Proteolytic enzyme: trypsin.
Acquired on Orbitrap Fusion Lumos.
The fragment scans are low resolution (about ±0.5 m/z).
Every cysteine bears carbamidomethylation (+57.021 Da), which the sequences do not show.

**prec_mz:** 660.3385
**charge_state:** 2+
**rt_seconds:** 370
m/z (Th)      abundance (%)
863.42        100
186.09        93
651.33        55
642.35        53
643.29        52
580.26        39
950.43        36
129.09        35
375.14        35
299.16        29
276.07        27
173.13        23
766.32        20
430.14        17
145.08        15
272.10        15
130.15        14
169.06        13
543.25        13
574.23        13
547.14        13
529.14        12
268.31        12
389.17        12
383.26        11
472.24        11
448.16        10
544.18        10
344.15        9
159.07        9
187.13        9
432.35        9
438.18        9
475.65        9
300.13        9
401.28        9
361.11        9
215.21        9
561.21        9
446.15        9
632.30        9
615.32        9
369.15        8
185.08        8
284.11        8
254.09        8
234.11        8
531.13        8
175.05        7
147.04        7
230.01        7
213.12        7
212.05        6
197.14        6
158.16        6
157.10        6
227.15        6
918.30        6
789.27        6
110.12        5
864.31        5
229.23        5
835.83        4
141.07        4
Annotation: [(175.05, "y1"), (272.10, "y2"), (580.26, "y6"), (766.32, "y8"), (863.42, "y9"), (432.35, "y9^2"), (950.43, "y10"), (475.65, "y10^2"), (186.09, "b2"), (299.16, "b3"), (157.10, "y1-H2O"), (254.09, "y2-H2O"), (169.06, "b2-NH3"), (864.31, "y9 M+1")]
First choice: GQLASPDAPGPGPR, 99%
Monoisotopic mass: 1318.6630 Da; Error: -0.4 ppm; Intensity explained: 37%; Bonds covered: 8 of 13; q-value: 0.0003; Observed mass: 1318.662 Da; Residues the ladder does not order: G1-Q2, D7-A8, P9-G12